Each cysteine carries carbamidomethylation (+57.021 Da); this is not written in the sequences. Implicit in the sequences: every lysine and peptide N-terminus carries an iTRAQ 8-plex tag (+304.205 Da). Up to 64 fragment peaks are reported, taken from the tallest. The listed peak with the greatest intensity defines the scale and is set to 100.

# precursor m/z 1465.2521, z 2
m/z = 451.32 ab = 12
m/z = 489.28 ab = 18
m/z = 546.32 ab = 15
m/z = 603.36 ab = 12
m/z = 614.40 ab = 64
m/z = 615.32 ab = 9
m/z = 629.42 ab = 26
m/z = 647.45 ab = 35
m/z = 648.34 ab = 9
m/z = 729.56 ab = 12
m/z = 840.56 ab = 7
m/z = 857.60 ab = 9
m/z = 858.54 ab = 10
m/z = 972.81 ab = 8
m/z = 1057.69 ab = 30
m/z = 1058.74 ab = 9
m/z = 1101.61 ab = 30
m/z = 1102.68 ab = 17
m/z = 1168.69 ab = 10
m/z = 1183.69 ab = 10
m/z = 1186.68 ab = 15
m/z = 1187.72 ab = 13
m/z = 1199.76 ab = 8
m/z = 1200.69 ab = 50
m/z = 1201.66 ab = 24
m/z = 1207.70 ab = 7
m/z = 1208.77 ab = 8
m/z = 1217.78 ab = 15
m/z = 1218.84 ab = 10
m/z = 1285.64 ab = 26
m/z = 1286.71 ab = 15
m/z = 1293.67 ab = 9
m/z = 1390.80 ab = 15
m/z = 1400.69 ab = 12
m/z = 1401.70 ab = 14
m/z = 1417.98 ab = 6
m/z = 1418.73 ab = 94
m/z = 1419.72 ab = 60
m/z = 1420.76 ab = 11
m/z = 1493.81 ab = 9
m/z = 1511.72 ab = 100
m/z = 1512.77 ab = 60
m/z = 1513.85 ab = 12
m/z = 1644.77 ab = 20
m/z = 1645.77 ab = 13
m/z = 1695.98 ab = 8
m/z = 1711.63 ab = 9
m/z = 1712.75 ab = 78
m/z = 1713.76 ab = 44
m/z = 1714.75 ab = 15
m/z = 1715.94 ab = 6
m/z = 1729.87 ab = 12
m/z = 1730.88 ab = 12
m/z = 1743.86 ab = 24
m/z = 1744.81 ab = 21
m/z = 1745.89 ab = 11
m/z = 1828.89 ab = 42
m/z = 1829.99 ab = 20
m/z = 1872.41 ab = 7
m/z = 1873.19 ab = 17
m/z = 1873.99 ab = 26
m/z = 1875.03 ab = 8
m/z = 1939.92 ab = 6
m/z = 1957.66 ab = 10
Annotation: 451.32 is y1 +K; 614.40 is y2 +Y; 729.56 is y3 +D; 857.60 is y4 +Q; 1057.69 is y6 +SL; 1186.68 is y7 +E; 1285.64 is y8 +V; 1511.72 is y10 +PE; 1729.87 is y11 +W(diox); 1828.89 is y12 +V; 489.28 is b2 +AL; 546.32 is b3 +G; 647.45 is b4 +T; 858.54 is b6 +PN; 1101.61 is b8 +NE; 1200.69 is b9 +V; 1418.73 is b10 +W(diox); 1644.77 is b12 +PE; 1743.86 is b13 +V; 1168.69 is y7-H2O; 1493.81 is y10-H2O; 1939.92 is y13-H2O; 629.42 is b4-H2O; 840.56 is b6-H2O; 1400.69 is b10-H2O; 1401.70 is b10-NH3; 1183.69 is b9-NH3 or y17-H2O++; 615.32 is y2 isotope; 648.34 is b4 isotope; 1058.74 is y6 isotope; 1102.68 is b8 isotope; 1187.72 is y7 isotope; 1201.66 is b9 isotope; 1286.71 is y8 isotope; 1419.72 is b10 isotope; 1512.77 is y10 isotope; 1645.77 is b12 isotope; 1730.88 is y11 isotope; 1744.81 is b13 isotope; 1829.99 is y12 isotope
Match: ALGTPNNEVW(diox)PEVESLQDYK
Posterior probability: 90%
Mods: dioxidation on W10; Error: -2.4 ppm; Share of listed intensity explained: 73%; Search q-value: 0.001; From protein: Cyclin-dependent kinase 1 (Cdk1, P39951); Order not fixed by the main ion series: A1-L2, P5-N6, N7-E8, P11-E12, S15-L16

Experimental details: The sample is from Rattus rattus. Conditions of this sample: material: INS-1E insulinoma cells; strain: INS-1E. Proteolysis: trypsin. Peptides were fragmented with CID and the spectra were recorded on LTQ Orbitrap Velos. Fragments were measured at unit resolution, so match them within 0.5 m/z.